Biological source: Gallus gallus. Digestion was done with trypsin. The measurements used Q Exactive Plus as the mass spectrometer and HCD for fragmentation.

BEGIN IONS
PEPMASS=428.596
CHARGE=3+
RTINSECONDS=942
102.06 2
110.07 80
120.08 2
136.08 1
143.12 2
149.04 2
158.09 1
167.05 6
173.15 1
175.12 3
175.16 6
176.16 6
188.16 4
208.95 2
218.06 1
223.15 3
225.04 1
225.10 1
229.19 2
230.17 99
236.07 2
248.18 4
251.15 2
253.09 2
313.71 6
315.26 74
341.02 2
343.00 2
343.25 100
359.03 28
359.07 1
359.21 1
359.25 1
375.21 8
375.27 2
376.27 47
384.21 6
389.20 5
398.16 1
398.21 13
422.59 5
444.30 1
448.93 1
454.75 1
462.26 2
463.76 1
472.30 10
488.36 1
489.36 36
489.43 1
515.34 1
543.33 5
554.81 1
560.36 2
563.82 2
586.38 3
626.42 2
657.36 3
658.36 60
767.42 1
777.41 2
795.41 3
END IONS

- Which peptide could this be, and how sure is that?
  (+229.16)-IEADHLK(+229.16), probability 98%

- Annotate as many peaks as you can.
  376.27 is y1 | 489.36 is y2 | 626.42 is y3 | 313.71 is y3++ | 343.25 is b1 | 472.30 is b2 | 543.33 is b3 | 658.36 is b4 | 795.41 is b5 | 398.21 is b5++ | 454.75 is b6++ | 359.25 is y1-NH3 | 462.26 is y6-H2O++ | 777.41 is b5-H2O | 389.20 is b5-H2O++ | 315.26 is a1 | 444.30 is a2 | 515.34 is a3 | 767.42 is a5 | 422.59 is parent-H2O+++ | 223.15 is internal-HL-CO | 225.10 is internal-DH-CO | 251.15 is internal-HL | 253.09 is internal-DH | 102.06 is Imm-E | 110.07 is Imm-H | 230.17 is cleaved tag

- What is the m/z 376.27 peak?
  The signal at m/z 376.27 is annotated y1: the last residue (K), charge 1+.

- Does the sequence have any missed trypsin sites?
  None were missed.

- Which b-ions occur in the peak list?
  b1, b2, b3, b4, b5 and b6.

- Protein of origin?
  Protein GOLM2 (GOLM2, Q5ZKQ5), residues 331 to 337; it is shared, with other genes numbering 1.